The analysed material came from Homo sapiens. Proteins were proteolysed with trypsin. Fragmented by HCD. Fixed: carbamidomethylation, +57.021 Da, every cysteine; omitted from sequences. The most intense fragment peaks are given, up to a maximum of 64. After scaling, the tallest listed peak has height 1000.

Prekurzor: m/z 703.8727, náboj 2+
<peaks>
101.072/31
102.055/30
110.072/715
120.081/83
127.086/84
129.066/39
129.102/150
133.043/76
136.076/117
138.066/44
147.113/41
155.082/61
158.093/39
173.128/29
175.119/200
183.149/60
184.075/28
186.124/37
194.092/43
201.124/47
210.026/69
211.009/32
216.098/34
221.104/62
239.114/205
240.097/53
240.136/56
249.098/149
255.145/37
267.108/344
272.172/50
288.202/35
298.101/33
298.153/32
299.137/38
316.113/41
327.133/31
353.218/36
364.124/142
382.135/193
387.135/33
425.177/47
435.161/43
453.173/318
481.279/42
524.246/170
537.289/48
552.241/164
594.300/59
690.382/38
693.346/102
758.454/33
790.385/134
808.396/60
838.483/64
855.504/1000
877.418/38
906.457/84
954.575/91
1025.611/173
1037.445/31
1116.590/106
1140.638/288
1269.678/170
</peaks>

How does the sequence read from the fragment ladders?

The precursor ion (m/z 703.8727, charge 2+) has a neutral mass of 1405.731 Da.

Take water plus a proton (19.018) as the start and read the y series from the C-terminus:
y1 175.119: +156.101 = R
y2 288.202: +113.083 = L/I
y 758.454: +470.252 = residues not identified by this step
y 855.504: +97.050 = P
y 954.575: +99.071 = V
y 1025.611: +71.036 = A
y 1140.638: +115.027 = D
y 1269.678: +129.040 = E
MH+ - last y ion: 137.06 = H

b series, reading in from the N-terminus, initial value a proton (1.007):
b2 267.108: +266.101 = maybe E + H; order not shown
b3 382.135: +115.027 = D
b4 453.173: +71.038 = A
b5 552.241: +99.068 = V

That gives HEDAVP(470.252 Da)LR; these steps do not settle the rest. L is written for L/I.

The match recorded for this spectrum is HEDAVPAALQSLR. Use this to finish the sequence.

Gap 470.252 -> AALQS (470.249)
Total: 1405.731 Da calculated, 1405.731 Da from the precursor.

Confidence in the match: firm
Fragment annotation: 175.119 [y1], 288.202 [y2], 758.454 [y7], 855.504 [y8], 954.575 [y9], 1025.611 [y10], 1140.638 [y11], 1269.678 [y12], 267.108 [b2], 382.135 [b3], 453.173 [b4], 552.241 [b5], 158.093 [y1-NH3], 838.483 [y8-NH3], 249.098 [b2-H2O], 364.124 [b3-H2O], 435.161 [b4-H2O], 239.114 [a2], 425.177 [a4], 524.246 [a5], 173.128 [SL-CO internal], 201.124 [SL internal], 216.098 [QS internal], 240.136 [PAA internal], 298.101 [EDA-H2O internal], 316.113 [EDA internal], 353.218 [PAAL internal], 481.279 [PAALQ internal], 101.072 [immonium Q], 102.055 [immonium E], 110.072 [immonium H]